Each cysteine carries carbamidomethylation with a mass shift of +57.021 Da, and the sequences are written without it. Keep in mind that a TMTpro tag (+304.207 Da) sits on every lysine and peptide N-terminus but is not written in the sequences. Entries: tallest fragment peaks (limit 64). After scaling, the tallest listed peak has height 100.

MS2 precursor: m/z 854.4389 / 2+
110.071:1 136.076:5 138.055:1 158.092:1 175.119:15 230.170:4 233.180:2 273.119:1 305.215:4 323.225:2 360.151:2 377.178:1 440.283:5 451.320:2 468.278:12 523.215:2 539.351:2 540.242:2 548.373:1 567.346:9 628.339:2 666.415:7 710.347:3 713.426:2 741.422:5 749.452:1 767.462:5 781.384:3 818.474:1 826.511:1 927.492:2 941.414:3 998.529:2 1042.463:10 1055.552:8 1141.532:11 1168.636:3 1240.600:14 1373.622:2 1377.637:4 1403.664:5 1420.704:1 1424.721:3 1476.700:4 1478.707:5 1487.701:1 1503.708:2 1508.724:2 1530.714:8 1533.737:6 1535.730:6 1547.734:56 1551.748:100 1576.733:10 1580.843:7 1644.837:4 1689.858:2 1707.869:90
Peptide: YVVTCAGLYSDR, high, 99%
Modified residues: only the fixed ones; Chemical formula: C69[13C]7H119N17[15N]2O23S; Mass error: +0.6 ppm; Bonds covered: 10 of 11; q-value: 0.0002; Organism: Rattus norvegicus; Observed mass: 1706.863 Da; Order not shown by the fragments: S10-D11
Assigned peaks:
110.071 1 ?
136.076 5 immonium Y
138.055 1 ?
158.092 1 y1-NH3
175.119 15 y1
230.170 4 ?
233.180 2 ?
273.119 1 y2-NH3
305.215 4 cleaved tag
323.225 2 ?
360.151 2 y3-NH3
377.178 1 y3
440.283 5 a1
451.320 2 ?
468.278 12 b1
523.215 2 y4-NH3
539.351 2 a2
540.242 2 y4
548.373 1 ?
567.346 9 b2
628.339 2 ?
666.415 7 b3
710.347 3 y6
713.426 2 ?
741.422 5 ?
749.452 1 b4-H2O
767.462 5 b4
781.384 3 y7
818.474 1 ?
826.511 1 ?
927.492 2 b5
941.414 3 y8
998.529 2 b6
1042.463 10 y9
1055.552 8 b7
1141.532 11 y10
1168.636 3 b8
1240.600 14 y11
1373.622 2 ?
1377.637 4 ?
1403.664 5 ?
1420.704 1 ?
1424.721 3 ?
1476.700 4 ?
1478.707 5 ?
1487.701 1 ?
1503.708 2 ?
1508.724 2 ?
1530.714 8 ?
1533.737 6 ?
1535.730 6 ?
1547.734 56 ?
1551.748 100 ?
1576.733 10 ?
1580.843 7 ?
1644.837 4 ?
1689.858 2 ?
1707.869 90 precursor

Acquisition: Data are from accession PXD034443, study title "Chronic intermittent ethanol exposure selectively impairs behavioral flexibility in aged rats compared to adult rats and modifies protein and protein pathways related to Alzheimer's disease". Sample species: Rattus norvegicus. Proteins were digested with trypsin. The mass spectrometer used for acquisition was Q Exactive HF.